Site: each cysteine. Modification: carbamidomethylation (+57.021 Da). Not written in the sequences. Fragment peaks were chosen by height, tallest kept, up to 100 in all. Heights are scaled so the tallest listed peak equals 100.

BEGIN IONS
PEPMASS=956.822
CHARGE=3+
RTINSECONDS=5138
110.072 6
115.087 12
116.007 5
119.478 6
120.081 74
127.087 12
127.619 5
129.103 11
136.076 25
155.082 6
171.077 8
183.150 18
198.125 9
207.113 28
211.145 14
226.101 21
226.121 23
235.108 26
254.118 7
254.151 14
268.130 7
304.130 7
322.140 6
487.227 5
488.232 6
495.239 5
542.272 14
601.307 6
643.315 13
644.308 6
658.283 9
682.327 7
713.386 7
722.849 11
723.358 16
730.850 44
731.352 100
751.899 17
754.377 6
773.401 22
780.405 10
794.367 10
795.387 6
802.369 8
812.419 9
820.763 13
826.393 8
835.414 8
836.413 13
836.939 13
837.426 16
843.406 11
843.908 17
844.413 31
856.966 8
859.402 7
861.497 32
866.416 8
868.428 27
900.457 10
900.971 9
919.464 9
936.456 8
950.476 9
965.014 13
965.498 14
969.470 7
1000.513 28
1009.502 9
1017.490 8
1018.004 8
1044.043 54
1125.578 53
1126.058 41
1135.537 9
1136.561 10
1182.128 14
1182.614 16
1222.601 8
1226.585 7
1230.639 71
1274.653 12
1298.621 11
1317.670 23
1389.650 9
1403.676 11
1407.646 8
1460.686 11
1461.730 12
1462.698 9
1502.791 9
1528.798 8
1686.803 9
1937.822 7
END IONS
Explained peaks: 861.50 -> y7 | 780.41 -> y15²⁺ | 836.94 -> y16²⁺ +L | 900.97 -> y17²⁺ +Q | 965.01 -> y18²⁺ +Q | 1000.51 -> y19²⁺ +A | 1044.04 -> y20²⁺ +S | 1125.58 -> y21²⁺ +Y | 1182.13 -> y22²⁺ +L | 1230.64 -> y23²⁺ +P | 1317.67 -> y25²⁺ +SS | 235.11 -> b2 +AY | 322.14 -> b3 +S | 304.13 -> b3-H2O | 601.31 -> b6-H2O | 207.11 -> a2 | 120.08 -> immonium F | 136.08 -> immonium Y
Suggested sequence: AYSSPLYSAQQLAGGANRGDPVFETLR [fairly high, 90%]
Modified residues: none
Formula: C126H194N36O41
Calculated monoisotopic mass: 2867.4202 Da
Explained intensity: 34%
Bond coverage: 12 of 26
Protein: SH3 and cysteine-rich domain-containing protein 3 isoform X1 (STAC3, A0A6J0SD56)
Location: 148-174
Organism: Pogona vitticeps
Neutral mass: 2867.444 Da

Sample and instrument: Organisms in this study: Anolis carolinensis and Pogona vitticeps. Digestion enzyme: trypsin. How were the spectra acquired? On Orbitrap Exploris 480, using HCD.